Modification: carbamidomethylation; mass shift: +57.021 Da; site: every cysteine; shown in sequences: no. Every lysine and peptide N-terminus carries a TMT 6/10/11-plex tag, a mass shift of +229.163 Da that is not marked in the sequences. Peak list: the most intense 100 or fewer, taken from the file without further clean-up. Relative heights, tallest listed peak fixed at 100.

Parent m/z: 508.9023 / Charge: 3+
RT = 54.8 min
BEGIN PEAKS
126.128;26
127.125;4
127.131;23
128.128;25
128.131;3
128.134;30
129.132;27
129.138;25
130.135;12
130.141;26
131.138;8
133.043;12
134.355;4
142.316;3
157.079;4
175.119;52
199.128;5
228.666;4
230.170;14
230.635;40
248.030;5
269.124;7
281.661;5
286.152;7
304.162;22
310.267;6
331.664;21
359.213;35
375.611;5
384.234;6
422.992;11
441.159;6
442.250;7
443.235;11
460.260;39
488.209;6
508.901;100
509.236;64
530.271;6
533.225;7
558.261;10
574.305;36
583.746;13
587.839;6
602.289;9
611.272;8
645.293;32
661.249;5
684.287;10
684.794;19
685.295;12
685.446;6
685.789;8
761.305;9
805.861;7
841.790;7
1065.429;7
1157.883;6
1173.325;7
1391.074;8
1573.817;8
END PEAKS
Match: ETNCESDRER (0.99)
Modifications: only the fixed ones; Formula: C55[13C]4H98N19[15N]O25S; Theoretical neutral mass: 1523.6837 Da; Intensity explained: 79%; Bonds covered: 7 of 9; Protein match: E3 ubiquitin-protein ligase HUWE1 (HUWE1, Q7Z6Z7); Protein positions: 3358-3367; Measured neutral mass: 1523.685 Da
Assigned peaks:
mz,ion
126.128,tag reporter
127.125,tag reporter
127.131,tag reporter
128.128,tag reporter
128.131,tag reporter
128.134,tag reporter
129.132,tag reporter
129.138,tag reporter
130.135,tag reporter
130.141,tag reporter
131.138,tag reporter
133.043,imm(C(cam))
175.119,y1
230.170,tag ion
230.635,y3 2+
286.152,y2-H2O
304.162,y2
331.664,y5 2+
359.213,b1
442.250,b2-H2O
443.235,y3-NH3
460.260,b2
488.209,int ESDR
508.901,prec 3+
509.236,prec 3+ iso1
533.225,y8 2+
558.261,y4-NH3
574.305,b3
583.746,y9 2+
611.272,b8 2+
645.293,y5-NH3
1065.429,b7

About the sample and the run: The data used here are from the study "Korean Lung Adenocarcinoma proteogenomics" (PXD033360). Sample species: Homo sapiens. Sample details: material: lung tissue; clinical group: never-smoker lung adenocarcinoma without EGFR or ALK alteration; extract: tryptic peptides, high-pH reversed-phase fraction, global proteome; fraction: 16. The proteins were cleaved with trypsin. Recorded with HCD fragmentation (instrument: Q Exactive).